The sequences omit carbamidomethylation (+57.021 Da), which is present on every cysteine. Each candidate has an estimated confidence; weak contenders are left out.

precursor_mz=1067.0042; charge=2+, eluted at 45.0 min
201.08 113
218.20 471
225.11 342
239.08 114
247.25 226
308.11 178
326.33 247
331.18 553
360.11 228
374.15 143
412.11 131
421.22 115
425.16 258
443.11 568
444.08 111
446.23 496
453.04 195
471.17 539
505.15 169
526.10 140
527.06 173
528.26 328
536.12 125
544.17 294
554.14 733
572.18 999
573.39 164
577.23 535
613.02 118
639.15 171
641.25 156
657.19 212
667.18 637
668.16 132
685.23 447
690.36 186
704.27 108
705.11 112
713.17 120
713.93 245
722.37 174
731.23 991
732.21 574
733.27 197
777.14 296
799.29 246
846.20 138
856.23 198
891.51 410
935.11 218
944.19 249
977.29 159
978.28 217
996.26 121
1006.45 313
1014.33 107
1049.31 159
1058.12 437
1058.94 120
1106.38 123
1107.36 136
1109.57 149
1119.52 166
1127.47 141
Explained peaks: 572.18 [b5], 554.14 [b5-H2O], 667.18 [b6-H2O], 443.11 [a4], 331.18 [y3], 471.17 [b4], 577.23 [y5], 446.23 [y4], 218.20 [y2], 685.23 [b6], 1058.12 [precursor-H2O^2], 891.51 [y8], 1006.45 [y9], 544.17 [a5], 944.19 [y18^2], 799.29 [b7], 657.19 [a6], 856.23 [b8], 453.04 [b4-H2O], 690.36 [y6], 1119.52 [y10], 1127.47 [b11], 668.16 [b6-H2O isotope], 201.08 [y2-NH3], 1014.33 [b10]
Best candidate: MDSHTINGGTIDNSIMDLAK 99%
PTMs: none
Mass error: +2.8 ppm
Matched intensity: 54%
Backbone bonds with an ion: 14 of 19
Organism: Bacillus subtilis

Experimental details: This sample is of Bacillus subtilis subsp. subtilis NCIB 3610 = ATCC 6051 = DSM 10 origin. Sample details: strain: NCIB 3610; material: pellicle biofilm cells; time: 32 h. Protein digestion was performed with trypsin. MS2 fragmentation method: HCD. Low-resolution MS/MS; allow 0.5 m/z on fragment masses.